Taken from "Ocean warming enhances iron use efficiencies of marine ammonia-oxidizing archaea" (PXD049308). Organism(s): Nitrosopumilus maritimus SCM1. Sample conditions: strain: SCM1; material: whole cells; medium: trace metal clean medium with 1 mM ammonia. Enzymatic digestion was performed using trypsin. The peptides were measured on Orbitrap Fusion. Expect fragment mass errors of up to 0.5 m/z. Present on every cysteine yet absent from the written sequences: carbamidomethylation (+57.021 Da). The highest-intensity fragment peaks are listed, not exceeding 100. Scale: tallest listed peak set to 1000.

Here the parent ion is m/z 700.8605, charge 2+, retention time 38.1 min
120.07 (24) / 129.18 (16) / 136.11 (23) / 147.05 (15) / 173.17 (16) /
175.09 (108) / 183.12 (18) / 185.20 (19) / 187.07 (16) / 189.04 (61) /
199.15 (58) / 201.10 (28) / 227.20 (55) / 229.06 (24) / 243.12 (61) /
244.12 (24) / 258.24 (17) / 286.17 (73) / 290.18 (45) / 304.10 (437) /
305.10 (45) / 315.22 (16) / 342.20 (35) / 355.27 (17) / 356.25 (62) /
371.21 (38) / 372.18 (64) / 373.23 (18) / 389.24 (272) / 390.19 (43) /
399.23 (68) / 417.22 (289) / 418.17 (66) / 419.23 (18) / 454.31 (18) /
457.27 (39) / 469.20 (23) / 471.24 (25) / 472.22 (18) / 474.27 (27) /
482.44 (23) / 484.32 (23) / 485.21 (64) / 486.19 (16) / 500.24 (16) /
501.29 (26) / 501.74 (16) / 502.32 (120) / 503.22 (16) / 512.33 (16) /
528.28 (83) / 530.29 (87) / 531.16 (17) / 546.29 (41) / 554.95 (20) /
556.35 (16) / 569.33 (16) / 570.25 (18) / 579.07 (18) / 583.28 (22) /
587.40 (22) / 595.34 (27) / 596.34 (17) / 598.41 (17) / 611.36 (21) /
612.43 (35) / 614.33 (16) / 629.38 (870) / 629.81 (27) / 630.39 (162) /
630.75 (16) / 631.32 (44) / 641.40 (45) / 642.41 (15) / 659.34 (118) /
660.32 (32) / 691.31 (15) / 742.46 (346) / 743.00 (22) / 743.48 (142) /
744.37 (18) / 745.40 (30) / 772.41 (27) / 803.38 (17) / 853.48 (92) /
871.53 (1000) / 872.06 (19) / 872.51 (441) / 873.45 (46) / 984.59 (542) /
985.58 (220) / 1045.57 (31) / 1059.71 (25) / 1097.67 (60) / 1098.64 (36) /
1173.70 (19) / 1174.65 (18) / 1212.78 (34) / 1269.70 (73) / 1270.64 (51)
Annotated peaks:
  175.09 y1 +R
  290.18 y2 +D
  629.38 y5 +PLE
  742.46 y6 +I
  871.53 y7 +E
  984.59 y8 +I
  1097.67 y9 +L
  1212.78 y10 +D
  1269.70 y11 +G
  189.04 b2 +MG
  304.10 b3 +D
  417.22 b4 +L
  530.29 b5 +I
  659.34 b6 +E
  772.41 b7 +I
  611.36 y5-H2O
  612.43 y5-NH3
  853.48 y7-H2O
  286.17 b3-H2O
  399.23 b4-H2O
  641.40 b6-H2O
  389.24 a4
  502.32 a5
  418.17 b4 13C
  531.16 b5 13C
  642.41 b6-H2O 13C
  660.32 b6 13C
  985.58 y8 13C
  1098.64 y9 13C
  1270.64 y11 13C
Best match: MGDLIEIPLEDR, probability 0.99
Precursor mass error: +3.4 ppm; Intensity explained: 67%; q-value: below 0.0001; Observed mass: 1399.706 Da